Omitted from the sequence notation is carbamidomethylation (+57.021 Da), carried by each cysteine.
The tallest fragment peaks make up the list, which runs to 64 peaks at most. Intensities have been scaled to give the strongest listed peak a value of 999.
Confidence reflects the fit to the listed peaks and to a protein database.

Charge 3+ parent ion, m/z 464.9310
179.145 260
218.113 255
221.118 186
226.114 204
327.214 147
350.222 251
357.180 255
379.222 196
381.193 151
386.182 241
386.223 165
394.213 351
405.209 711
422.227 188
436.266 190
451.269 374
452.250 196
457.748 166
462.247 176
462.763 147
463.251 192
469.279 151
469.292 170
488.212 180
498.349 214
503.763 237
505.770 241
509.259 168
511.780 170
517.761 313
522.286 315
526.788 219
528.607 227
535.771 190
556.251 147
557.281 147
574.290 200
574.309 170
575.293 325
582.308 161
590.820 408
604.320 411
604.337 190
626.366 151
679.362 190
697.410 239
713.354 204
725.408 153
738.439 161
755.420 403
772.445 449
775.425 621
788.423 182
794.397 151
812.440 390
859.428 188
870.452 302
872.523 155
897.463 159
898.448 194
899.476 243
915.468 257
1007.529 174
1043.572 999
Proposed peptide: LVHGDVFRPPQK (prob. 90%)
Modifications: none; Molecular formula: C64H101N19O16; Mass error: +2.7 ppm; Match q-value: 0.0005; Measured neutral mass: 1391.771 Da
Ion assignments: 350.222 b3, 394.213 y10^3, 436.266 y7^2, 451.269 y4-H2O, 452.250 y4-NH3, 462.763 b8^2, 469.279 y4, 522.286 y9^2, 582.308 y10-NH3^2, 590.820 y10^2, 755.420 y6-NH3, 772.445 y6, 1043.572 y9

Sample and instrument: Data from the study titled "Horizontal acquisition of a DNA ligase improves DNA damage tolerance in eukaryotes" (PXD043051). The sample is from Adineta vaga. Sample details: material: whole animal soluble protein extract. Digestion was done with trypsin. The instrument in this experiment was timsTOF Pro.